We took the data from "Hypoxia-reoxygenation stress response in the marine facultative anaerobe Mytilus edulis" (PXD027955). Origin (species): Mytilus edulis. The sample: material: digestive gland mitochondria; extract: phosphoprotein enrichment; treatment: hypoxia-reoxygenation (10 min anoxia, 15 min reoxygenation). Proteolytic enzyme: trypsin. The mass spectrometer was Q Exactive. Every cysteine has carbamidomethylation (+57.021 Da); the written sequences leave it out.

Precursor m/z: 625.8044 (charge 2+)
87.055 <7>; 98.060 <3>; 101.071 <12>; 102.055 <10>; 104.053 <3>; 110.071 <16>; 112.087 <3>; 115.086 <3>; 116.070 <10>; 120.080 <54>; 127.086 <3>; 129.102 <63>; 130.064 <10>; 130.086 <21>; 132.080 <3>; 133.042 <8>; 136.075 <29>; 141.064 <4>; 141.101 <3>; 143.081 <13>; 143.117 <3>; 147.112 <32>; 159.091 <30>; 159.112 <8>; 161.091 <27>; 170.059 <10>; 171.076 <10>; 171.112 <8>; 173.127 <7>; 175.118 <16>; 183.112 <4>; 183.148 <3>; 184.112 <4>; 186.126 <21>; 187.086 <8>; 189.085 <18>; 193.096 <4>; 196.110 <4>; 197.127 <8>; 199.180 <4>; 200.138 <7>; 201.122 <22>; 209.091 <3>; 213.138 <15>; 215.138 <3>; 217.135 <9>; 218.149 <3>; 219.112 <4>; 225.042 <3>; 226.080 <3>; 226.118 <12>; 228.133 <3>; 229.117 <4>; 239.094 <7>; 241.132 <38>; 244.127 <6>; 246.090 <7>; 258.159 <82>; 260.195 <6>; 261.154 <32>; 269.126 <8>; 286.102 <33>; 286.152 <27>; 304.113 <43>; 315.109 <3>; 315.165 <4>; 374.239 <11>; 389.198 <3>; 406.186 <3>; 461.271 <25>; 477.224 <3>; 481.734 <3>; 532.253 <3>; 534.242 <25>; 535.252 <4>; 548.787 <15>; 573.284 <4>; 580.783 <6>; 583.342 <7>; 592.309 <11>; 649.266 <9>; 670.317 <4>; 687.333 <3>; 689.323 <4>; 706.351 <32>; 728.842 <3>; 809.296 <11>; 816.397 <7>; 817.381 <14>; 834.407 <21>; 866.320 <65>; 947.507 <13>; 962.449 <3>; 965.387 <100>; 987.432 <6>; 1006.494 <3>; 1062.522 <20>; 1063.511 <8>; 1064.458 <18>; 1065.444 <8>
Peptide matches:
- TSDLQNMSLNK [99%]
Mods: none
Molecular formula: C50H87N15O20S
Calculated mass: 1249.5973 Da
Cleavages seen: 9 of 10
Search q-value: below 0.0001
Residues whose order the peaks leave open: T1-S2
Matched peaks:
87.055	imm. N
101.071	imm. Q
104.053	imm. M
129.102	y1-18
130.086	y1-17
147.112	y1
161.091	a2
171.076	b2-18
189.085	b2
244.127	y2-17
261.154	y2
286.102	b3-18
304.113	b3
315.165	int(SLN)
374.239	y3
461.271	y4
592.309	y5
689.323	y6-17
706.351	y6
816.397	y7-18
817.381	y7-17
834.407	y7
947.507	y8
1062.522	y9